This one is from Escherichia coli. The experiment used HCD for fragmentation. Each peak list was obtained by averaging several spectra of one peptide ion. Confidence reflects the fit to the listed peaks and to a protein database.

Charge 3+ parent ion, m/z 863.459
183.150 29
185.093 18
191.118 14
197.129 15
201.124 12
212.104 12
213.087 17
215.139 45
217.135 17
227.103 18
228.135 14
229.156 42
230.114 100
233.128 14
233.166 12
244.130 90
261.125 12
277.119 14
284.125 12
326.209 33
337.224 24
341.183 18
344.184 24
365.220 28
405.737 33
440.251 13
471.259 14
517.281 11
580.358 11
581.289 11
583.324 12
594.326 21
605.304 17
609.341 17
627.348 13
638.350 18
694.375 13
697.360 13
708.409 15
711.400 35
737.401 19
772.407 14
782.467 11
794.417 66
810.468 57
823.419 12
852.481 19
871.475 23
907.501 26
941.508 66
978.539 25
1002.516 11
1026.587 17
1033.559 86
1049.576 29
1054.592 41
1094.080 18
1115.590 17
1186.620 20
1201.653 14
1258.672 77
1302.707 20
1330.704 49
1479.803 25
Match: RNLPVMVMLFEPQPLELFATDK
Posterior probability: 99%
Other contenders: nothing close
Theoretical neutral mass: 2587.3542 Da; Share of listed intensity explained: 40%; Backbone bonds with an ion: 11 of 21; Source protein: Bifunctional riboflavin kinase/FMN adenylyltransferase (ribF, P0AG40); Protein positions: 46-67
Assigned peaks: y2-H2O (244.13); b7 2+ (405.74); b8 2+ (471.26); y9 2+ (517.28); b5 (580.36); y5 (581.29); y6 (694.38); b6 (711.40); a7 (782.47); b7 (810.47); y7 (823.42); b8 (941.51); a9 (1026.59); y9 (1033.56); b9 (1054.59); b10 (1201.65); y11 (1258.67); a11 (1302.71); b11 (1330.70)